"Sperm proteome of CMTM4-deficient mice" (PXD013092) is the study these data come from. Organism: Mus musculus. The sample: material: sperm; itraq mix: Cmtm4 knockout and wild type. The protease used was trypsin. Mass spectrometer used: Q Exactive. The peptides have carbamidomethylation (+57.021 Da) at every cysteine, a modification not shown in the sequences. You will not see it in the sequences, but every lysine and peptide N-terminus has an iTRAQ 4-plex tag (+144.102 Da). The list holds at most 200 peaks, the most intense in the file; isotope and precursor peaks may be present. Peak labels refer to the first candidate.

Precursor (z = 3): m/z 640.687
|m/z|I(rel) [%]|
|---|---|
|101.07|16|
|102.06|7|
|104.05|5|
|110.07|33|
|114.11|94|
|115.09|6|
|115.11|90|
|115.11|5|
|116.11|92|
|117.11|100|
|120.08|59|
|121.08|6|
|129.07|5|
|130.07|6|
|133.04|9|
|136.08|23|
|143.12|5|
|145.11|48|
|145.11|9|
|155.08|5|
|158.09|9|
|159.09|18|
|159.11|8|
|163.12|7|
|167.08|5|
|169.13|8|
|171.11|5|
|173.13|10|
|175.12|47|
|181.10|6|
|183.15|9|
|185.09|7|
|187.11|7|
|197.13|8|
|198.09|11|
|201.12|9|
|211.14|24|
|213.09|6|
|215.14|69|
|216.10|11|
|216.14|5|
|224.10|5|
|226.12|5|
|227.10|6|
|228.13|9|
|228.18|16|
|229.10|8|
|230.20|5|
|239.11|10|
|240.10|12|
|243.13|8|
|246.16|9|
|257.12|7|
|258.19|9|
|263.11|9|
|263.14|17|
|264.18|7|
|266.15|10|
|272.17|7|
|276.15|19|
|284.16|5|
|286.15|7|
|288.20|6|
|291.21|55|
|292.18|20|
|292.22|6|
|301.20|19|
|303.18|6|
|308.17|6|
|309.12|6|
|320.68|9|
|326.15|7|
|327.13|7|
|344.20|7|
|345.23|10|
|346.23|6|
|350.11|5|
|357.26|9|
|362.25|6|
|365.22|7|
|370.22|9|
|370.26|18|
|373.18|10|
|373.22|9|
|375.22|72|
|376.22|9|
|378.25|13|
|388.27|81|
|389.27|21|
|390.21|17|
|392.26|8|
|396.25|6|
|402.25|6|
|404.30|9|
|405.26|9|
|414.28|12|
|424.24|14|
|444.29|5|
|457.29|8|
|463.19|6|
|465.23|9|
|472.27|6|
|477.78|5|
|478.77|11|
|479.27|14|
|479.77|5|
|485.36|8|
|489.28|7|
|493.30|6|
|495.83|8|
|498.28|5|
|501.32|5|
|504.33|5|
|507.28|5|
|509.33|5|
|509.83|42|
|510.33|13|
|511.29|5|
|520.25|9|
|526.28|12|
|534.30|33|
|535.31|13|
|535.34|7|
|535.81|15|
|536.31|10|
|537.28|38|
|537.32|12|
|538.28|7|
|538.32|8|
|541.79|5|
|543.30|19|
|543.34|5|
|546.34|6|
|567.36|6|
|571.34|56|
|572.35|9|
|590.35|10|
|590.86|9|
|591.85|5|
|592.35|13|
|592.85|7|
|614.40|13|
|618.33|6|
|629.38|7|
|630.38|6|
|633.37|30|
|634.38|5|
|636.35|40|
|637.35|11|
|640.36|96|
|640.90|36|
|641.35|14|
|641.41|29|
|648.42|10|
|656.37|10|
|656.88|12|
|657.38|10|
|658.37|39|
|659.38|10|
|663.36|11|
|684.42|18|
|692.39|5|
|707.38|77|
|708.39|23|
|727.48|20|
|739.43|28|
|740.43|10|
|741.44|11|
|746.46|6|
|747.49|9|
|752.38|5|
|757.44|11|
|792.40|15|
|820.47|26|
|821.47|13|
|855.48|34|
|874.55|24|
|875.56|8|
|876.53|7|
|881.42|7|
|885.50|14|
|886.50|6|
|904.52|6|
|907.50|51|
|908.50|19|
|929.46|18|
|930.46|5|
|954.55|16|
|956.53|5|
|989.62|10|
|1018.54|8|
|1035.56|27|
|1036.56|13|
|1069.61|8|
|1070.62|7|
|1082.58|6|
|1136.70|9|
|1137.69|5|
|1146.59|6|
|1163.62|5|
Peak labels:
117.11 reporter
114.11 reporter
116.11 reporter
115.11 reporter
707.38 y6
375.22 b2
120.08 F immonium
571.34 b4
907.50 y8
145.11 tag ion
175.12 y1
636.35 y5
658.37 b5
537.28 y4
739.43 b6-H2O
1035.56 y9
820.47 y7
708.39 y6 M+1
908.50 y8 M+1
276.15 b1
390.21 y3
101.07 Q immonium
885.50 b7
1036.56 y9 M+1
821.47 y7 M+1
757.44 b6
637.35 y5 M+1
659.38 b5 M+1
740.43 b6-H2O M+1
373.18 y3-NH3
266.15 internal-PVS-H2O
520.25 y4-NH3
376.22 b2 M+1
158.09 y1-NH3
1018.54 y9-NH3
538.28 y4 M+1
286.15 y2-NH3
618.33 y5-H2O
630.38 a5
121.08 F immonium M+1
1082.58 b9-H2O
886.50 b7 M+1
472.27 b3
303.18 y2
1146.59 y10-NH3
1163.62 y10
284.16 internal-PVS
543.34 a4
115.11 reporter
104.05 M immonium
511.29 internal-PVSVQ
Putative peptide: MVPVSVQQSLAVFSQR (confidence 99%)
Mods: only the fixed ones; Protein: Programmed cell death 6-interacting protein (Pdcd6ip, Q9WU78); Location: 358-373; Species: Mus musculus; Stretches of unproven order: none